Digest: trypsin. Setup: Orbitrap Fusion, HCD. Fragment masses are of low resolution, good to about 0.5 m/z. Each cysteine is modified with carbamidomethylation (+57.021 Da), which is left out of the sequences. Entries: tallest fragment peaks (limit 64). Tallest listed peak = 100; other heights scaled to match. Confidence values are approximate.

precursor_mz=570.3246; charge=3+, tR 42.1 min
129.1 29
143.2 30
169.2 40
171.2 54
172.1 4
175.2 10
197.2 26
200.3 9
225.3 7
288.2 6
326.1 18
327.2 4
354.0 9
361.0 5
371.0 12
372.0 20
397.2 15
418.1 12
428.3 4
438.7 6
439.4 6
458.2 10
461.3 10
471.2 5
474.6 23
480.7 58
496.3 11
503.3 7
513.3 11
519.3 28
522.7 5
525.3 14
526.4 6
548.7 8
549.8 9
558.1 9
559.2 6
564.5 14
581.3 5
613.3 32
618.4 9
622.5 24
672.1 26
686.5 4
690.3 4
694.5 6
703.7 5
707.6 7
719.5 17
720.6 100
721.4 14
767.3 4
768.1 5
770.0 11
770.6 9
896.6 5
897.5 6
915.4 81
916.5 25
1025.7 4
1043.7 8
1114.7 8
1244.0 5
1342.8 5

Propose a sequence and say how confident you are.
AVVPVEAKPVTVTGADR (99%)

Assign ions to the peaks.
143.2 a(2); 171.2 b(2); 175.2 y(1); 418.1 y(4); 458.2 y(9)^2+; 480.7 y(14)^3+; 496.3 b(10)^2+; 513.3 y(10)-18^2+; 519.3 y(5); 558.1 y(11)^2+; 564.5 parent-18^3+; 613.3 y(12)-18^2+; 618.4 y(6); 622.5 y(12)^2+; 672.1 y(13)^2+; 719.5 y(7); 720.6 y(14)^2+; 768.1 b(16)^2+; 770.0 y(15)^2+; 897.5 y(9)-18; 915.4 y(9); 916.5 y(9) M+1; 1025.7 y(10)-18; 1043.7 y(10); 1114.7 y(11); 1342.8 y(13)

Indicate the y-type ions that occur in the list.
y1, y4, y5, y6, y7, y9, y10, y11, y12, y13, y14 and y15.

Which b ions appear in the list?
b2, b10 and b16.

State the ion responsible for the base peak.
Assignment for m/z 720.6: y(14)^2+, i.e. the last 14 residues (PVEAKPVTVTGADR), charge 2+.